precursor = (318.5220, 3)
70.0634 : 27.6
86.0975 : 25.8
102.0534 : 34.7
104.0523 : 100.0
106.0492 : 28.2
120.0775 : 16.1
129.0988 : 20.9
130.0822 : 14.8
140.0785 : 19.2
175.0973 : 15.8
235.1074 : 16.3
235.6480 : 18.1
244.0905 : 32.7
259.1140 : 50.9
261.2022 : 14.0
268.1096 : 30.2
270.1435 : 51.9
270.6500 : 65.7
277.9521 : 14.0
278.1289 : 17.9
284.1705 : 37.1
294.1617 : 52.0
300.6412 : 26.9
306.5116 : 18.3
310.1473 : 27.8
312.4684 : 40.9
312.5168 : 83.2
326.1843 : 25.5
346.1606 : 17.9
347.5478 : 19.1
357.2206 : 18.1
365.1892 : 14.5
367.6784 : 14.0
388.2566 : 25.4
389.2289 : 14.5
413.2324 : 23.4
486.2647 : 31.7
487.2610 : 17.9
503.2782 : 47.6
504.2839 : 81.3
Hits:
1. RISEAIHK (prob. 0.90)
Elemental formula: C41H72N14O12
Mass error: -1.3 ppm
Bond coverage: 3 of 7
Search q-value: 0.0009
Protein: phosphopyruvate hydratase (L484_004312, W9SEQ1)
Protein positions: 390-397
Precursor neutral mass: 952.544 Da
Order taken from the database: R1-S3, A5-I6, H7-K8
Assigned peaks:
70.0634 : 27.6 = ?
86.0975 : 25.8 = immonium L/I
102.0534 : 34.7 = immonium E
104.0523 : 100.0 = ?
106.0492 : 28.2 = ?
120.0775 : 16.1 = ?
129.0988 : 20.9 = ?
130.0822 : 14.8 = ?
140.0785 : 19.2 = ?
175.0973 : 15.8 = ?
235.1074 : 16.3 = ?
235.6480 : 18.1 = ?
244.0905 : 32.7 = ?
259.1140 : 50.9 = ?
261.2022 : 14.0 = ?
268.1096 : 30.2 = ?
270.1435 : 51.9 = ?
270.6500 : 65.7 = ?
277.9521 : 14.0 = ?
278.1289 : 17.9 = ?
284.1705 : 37.1 = y2+
294.1617 : 52.0 = ?
300.6412 : 26.9 = ?
306.5116 : 18.3 = ?
310.1473 : 27.8 = ?
312.4684 : 40.9 = ?
312.5168 : 83.2 = parent-H2O+++
326.1843 : 25.5 = ?
346.1606 : 17.9 = ?
347.5478 : 19.1 = ?
357.2206 : 18.1 = b3+
365.1892 : 14.5 = ?
367.6784 : 14.0 = ?
388.2566 : 25.4 = ?
389.2289 : 14.5 = ?
413.2324 : 23.4 = ?
486.2647 : 31.7 = b4+
487.2610 : 17.9 = ?
503.2782 : 47.6 = ?
504.2839 : 81.3 = ?

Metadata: The specimen is from Morus alba. Experimental condition: material: suspension culture cells; extract: total protein, phenol extraction, tryptic digest. enzyme=trypsin. Spectra were recorded on 6550 iFunnel Q-TOF LC/MS using CID fragmentation.